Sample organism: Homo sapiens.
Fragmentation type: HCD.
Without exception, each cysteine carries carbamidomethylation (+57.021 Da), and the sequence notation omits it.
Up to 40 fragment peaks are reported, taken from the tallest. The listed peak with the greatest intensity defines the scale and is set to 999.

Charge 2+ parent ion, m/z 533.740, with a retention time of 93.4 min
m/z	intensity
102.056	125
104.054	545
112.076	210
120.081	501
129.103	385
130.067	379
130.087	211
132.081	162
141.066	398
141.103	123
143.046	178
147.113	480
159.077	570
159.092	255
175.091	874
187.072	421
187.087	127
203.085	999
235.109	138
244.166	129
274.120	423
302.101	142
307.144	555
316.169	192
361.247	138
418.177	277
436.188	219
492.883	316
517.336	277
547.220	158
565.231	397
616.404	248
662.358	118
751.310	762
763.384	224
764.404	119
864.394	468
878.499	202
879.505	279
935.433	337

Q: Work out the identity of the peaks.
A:
147.113 → y1
307.144 → y2
436.188 → y3
565.231 → y4
751.310 → y5
864.394 → y6
935.433 → y7
203.085 → b2
316.169 → b3
129.103 → y1-H2O
130.087 → y1-NH3
418.177 → y3-H2O
547.220 → y4-H2O
175.091 → a2
102.056 → imm. E
104.054 → imm. M
159.092 → imm. W

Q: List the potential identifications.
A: MALWEECK
Chance of being right: 99%